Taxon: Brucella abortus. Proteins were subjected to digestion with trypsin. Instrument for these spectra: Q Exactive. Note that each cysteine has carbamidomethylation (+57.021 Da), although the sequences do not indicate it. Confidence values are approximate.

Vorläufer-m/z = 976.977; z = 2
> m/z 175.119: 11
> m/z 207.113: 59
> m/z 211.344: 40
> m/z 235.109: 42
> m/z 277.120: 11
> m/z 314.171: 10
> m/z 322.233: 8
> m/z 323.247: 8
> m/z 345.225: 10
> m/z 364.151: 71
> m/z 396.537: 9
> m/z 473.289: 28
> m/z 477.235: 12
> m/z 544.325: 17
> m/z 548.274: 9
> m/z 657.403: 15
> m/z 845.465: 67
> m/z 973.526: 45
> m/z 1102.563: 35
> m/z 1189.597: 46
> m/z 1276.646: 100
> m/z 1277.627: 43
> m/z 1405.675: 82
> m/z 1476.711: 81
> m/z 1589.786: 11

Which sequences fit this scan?
SFELAESSEQGMLAQVAR
Reliability: 0.99

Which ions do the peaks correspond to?
175.119 is y1 | 207.113 is a2 | 235.109 is b2 | 277.120 is int FE | 314.171 is int ELA | 345.225 is y3 | 364.151 is b3 | 473.289 is y4 | 477.235 is b4 | 544.325 is y5 | 548.274 is b5 | 657.403 is y6 | 845.465 is y8 | 973.526 is y9 | 1102.563 is y10 | 1189.597 is y11 | 1276.646 is y12 | 1405.675 is y13 | 1476.711 is y14 | 1589.786 is y15